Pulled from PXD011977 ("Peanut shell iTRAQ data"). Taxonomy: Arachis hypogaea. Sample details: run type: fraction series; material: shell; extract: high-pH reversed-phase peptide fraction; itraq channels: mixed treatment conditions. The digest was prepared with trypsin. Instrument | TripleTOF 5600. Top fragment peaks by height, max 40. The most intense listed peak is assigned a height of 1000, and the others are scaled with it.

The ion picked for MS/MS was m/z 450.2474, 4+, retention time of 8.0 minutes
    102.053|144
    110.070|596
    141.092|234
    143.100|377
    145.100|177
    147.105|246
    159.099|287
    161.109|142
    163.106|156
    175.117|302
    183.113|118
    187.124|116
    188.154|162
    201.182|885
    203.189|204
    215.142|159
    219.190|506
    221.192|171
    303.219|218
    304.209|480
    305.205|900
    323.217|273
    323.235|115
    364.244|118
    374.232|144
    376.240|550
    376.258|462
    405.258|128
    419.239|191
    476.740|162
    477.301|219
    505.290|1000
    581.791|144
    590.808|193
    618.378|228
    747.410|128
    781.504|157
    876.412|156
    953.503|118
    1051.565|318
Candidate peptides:
* [+304.2054]-AEIEVDDDK[+304.2054]R: 0.99
Mods: an iTRAQ 8-plex tag on the N-terminus and an iTRAQ 8-plex tag on K9
Chemical formula: C62[13C]14H128N20[15N]2O27
Theoretical neutral mass: 1796.9730 Da
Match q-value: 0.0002
Observed mass: 1796.960 Da
Order not shown by the fragments: A1-E2, V5-D6
Peak annotations: {"y1": 175.117, "y2++": 304.209, "y4++": 419.239, "y6": 1051.565, "y7++": 590.808, "b2": 505.290, "b3": 618.378, "b4": 747.410, "a2": 477.301, "imm. E": 102.053}